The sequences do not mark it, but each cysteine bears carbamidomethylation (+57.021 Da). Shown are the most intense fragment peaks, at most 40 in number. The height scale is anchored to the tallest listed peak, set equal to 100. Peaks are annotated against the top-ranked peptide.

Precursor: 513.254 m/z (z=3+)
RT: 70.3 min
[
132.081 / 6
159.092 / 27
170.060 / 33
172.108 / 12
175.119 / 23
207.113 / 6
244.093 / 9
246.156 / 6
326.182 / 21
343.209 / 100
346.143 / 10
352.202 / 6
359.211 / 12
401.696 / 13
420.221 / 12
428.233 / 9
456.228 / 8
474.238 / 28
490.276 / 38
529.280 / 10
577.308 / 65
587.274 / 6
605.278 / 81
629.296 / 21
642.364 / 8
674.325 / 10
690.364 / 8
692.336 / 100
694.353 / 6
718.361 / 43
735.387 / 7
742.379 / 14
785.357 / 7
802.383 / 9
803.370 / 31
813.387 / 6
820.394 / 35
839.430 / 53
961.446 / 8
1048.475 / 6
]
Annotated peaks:
- y6, 692.336
- y3, 343.209
- b5, 605.278
- y5, 577.308
- b6, 718.361
- y4, 490.276
- y7, 820.394
- y7-NH3, 803.370
- b4, 474.238
- y1, 175.119
- y3-NH3, 326.182
- y7-H2O^2, 401.696
- b3, 359.211
- y3^2, 172.108
- int(MVD), 346.143
- y6-H2O, 674.325
- y7-H2O, 802.383
- int(QD), 244.093
- b8, 961.446
- b4-H2O, 456.228
- a6, 690.364
- y2, 246.156
- b9, 1048.475
Proposed peptide: KMVDMLQDSFPAR
Conf.: almost certain
Mods: none
Formula: C66H108N18O20S2
Calculated monoisotopic mass: 1536.7429 Da
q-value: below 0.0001
Measured neutral mass: 1536.740 Da

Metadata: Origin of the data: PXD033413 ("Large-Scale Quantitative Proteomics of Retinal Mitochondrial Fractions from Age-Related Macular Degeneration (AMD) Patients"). The sample under study is from Homo sapiens. Recorded for this sample: material: retinal pigment epithelium, organelle-enriched fraction; clinical group: early AMD (Minnesota Grading System stage 2). The protease used was trypsin. Instrument | Orbitrap Fusion Lumos.